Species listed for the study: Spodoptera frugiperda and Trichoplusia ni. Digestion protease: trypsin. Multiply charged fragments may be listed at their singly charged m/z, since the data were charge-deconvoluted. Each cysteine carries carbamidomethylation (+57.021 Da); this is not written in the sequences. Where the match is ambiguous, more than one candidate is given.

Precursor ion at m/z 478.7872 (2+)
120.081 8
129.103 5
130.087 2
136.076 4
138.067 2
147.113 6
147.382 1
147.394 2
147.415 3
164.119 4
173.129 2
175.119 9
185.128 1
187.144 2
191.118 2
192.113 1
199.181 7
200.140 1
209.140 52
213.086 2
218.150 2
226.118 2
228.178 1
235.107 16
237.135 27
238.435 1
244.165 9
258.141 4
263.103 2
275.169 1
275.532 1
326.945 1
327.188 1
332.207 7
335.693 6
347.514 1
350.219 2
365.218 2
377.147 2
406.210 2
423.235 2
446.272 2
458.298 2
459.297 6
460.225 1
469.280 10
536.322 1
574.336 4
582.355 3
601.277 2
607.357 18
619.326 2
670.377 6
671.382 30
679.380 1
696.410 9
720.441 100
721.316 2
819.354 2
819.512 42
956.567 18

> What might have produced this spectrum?
HVIALFTR, firm

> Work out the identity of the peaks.
120.081: immonium F; 175.119: y_1+; 185.128: IA internal; 209.140: a_2+; 237.135: b_2+; 332.207: b_3-H2O+; 350.219: b_3+; 406.210: y_3-NH3+; 423.235: y_3+; 536.322: y_4+; 607.357: y_5+; 720.441: y_6+; 819.512: y_7+; 956.567: precursor+

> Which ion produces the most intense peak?
Assignment for m/z 720.441: y_6+, i.e. the last 6 residues (IALFTR), charge 1+.